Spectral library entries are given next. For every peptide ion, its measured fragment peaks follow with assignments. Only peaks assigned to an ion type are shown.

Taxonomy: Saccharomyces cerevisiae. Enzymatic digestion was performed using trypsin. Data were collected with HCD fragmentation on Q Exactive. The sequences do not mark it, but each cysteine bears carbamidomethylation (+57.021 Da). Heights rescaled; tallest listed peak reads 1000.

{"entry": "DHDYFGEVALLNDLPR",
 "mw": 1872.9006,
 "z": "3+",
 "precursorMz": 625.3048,
 "data": {"175.119": [121, "y1"], "185.129": [74, "internal-AL"], "211.144": [75, "internal-LP"], "255.143": [119, "y2-NH3"], "272.170": [327, "y2"], "368.118": [170, "b3"], "385.254": [517, "y3"], "500.283": [119, "y4"], "614.324": [926, "y5"], "678.258": [125, "b5"], "727.411": [904, "y6"], "735.277": [127, "b6"], "840.496": [315, "y7"], "864.313": [1000, "b7"], "911.529": [296, "y8"], "963.376": [437, "b8"], "1034.423": [408, "b9"]}}
Confidence in the match: 99%